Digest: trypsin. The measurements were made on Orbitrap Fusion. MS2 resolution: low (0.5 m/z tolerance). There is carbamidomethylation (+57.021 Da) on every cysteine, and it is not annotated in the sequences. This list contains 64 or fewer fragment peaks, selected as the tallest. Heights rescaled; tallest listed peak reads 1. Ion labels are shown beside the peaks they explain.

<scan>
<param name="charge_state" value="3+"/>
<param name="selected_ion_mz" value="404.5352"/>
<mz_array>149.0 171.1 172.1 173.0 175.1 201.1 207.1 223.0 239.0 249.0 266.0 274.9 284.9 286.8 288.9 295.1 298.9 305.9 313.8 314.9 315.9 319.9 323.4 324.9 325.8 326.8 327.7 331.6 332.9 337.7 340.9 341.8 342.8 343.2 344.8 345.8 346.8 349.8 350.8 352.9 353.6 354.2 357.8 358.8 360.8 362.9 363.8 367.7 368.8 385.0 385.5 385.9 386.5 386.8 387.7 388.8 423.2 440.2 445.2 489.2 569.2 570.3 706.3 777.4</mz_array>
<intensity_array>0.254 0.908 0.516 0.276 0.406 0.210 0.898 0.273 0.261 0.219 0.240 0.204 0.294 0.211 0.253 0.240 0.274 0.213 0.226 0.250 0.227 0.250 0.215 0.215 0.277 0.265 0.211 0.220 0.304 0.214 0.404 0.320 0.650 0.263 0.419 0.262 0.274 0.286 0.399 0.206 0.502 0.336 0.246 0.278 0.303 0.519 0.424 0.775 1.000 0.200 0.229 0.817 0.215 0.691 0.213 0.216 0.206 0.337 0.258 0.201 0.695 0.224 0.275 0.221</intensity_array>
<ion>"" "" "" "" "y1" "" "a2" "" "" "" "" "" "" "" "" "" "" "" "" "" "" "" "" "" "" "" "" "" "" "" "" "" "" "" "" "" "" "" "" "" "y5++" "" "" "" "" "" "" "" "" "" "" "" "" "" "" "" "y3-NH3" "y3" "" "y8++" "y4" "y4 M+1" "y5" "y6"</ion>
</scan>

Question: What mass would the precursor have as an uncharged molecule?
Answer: With 1.00728 as the proton mass, (m/z − 1.00728) × 3 = 1210.584 Da.

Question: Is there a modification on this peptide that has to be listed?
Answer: Negative.

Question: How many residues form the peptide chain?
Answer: The peptide is 10 residues long.

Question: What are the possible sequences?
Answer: SFAEAHEHKR - 99%

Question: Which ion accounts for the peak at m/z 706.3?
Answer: m/z 706.3: y5, the last 5 residues (HEHKR), charge 1+.

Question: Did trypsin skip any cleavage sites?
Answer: After K9; 1 in total.